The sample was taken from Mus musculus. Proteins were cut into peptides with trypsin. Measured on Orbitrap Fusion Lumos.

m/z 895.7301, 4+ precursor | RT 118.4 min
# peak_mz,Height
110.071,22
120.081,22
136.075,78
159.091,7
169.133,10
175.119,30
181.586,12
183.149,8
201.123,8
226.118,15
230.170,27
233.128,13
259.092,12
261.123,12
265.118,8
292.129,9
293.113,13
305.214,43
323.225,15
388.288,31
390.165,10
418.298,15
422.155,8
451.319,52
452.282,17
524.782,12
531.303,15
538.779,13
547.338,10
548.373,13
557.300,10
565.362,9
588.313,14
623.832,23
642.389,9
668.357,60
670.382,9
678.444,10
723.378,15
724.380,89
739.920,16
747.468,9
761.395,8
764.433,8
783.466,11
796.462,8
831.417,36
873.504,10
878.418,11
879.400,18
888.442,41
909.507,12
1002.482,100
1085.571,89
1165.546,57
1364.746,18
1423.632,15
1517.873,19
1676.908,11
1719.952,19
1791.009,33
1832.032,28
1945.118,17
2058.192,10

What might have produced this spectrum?
[+304.2071]-FTDYGNYEEVLLSNIK[+304.2071]PVQTEAWVR (very high)

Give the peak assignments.
120.081 imm. F
136.075 imm. Y
159.091 imm. W
175.119 y1
201.123 internal-LS
259.092 internal-EE
265.118 internal-YE-CO
293.113 internal-YE
305.214 cleaved tag
422.155 internal-YEE
452.282 b1
531.303 y4
668.357 b3
747.468 internal-SNIK[+304.2071]
761.395 y6
831.417 b4
888.442 b5
1002.482 b6
1085.571 y9
1165.546 b7
1423.632 b9
1517.873 y10
1832.032 y13
1945.118 y14
2058.192 y15